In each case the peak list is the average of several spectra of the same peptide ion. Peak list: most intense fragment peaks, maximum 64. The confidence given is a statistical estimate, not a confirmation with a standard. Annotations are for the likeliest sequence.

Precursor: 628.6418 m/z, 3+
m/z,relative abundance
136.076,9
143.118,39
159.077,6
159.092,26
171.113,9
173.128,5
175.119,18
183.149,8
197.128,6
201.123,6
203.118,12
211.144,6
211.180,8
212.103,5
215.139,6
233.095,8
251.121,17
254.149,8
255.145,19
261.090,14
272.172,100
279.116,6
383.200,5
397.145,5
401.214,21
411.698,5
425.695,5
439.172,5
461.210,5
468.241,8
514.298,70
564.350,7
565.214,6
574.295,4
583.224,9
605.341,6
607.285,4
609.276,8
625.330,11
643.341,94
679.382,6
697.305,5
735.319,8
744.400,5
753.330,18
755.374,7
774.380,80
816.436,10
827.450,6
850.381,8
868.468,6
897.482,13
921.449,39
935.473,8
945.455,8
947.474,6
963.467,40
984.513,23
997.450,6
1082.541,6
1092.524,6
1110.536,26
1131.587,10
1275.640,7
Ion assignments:
ion	m/z
a(2)	143.118
immonium W	159.092
b(2)	171.113
y(1)	175.119
int PL-CO	183.149
int PL	211.144
int ME-CO	233.095
int FM-CO	251.121
y(2)-NH3	255.145
int ME	261.090
y(2)	272.172
int FM	279.116
y(3)-H2O	383.200
int N(deam)HGS	397.145
y(3)	401.214
b(8)++	425.695
int WN(deam)H	439.172
y(4)	514.298
b(5)	609.276
y(5)-H2O	625.330
y(5)	643.341
b(7)-H2O	735.319
b(7)	753.330
y(6)	774.380
b(8)	850.381
y(7)	921.449
a(9)	935.473
b(9)-H2O	945.455
b(9)	963.467
a(10)	1082.541
b(10)-H2O	1092.524
b(10)	1110.536
y(9)	1131.587
y(11)	1275.640
Interpretation: GIWN(deam)HGSPLFMEIEPR (very high)
Calculated mass: 1882.9036 Da; Share of listed intensity explained: 78%; Cleavages seen: 11 of 15; Stretches of unproven order: G1-I2, W3-H5, G6-S7

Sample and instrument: Sample source (organism): Escherichia coli. The peptide ions were fragmented by HCD.